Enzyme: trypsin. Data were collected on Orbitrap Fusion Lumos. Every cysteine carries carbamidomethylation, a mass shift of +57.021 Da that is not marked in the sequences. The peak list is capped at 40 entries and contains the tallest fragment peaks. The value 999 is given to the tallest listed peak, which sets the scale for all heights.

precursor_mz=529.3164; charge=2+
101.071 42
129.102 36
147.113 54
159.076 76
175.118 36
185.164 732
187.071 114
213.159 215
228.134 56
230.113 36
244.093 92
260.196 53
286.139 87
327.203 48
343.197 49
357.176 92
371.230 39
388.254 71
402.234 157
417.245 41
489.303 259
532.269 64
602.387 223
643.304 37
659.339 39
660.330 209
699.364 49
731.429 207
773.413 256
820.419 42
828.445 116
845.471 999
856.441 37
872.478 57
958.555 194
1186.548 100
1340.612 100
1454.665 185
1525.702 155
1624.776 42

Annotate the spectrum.
147.113 is y1 +K | 260.196 is y2 +L | 388.254 is y3 +Q | 489.303 is y4 +T | 602.387 is y5 +L | 731.429 is y6 +E | 845.471 is y7 +N | 958.555 is y8 +L | 213.159 is b2 +VL | 327.203 is b3 +N | 129.102 is y1-H2O | 371.230 is y3-NH3 | 828.445 is y7-NH3 | 185.164 is a2 | 228.134 is int LN | 230.113 is int TQ | 244.093 is int NE | 343.197 is int LTQ | 357.176 is int LNE | 101.071 is immonium Q

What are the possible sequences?
VLNELTQLK
ID confidence: 0.99
Probably mixed in: GRPAPGFHHGDGPGNAVQEIMIPASK, charge 5, m/z 528.87; its peaks: 402.234 is y4 | 820.419 is b8 | 1186.548 is b12 | 1454.665 is b15 | 1525.702 is b16 | 1624.776 is b17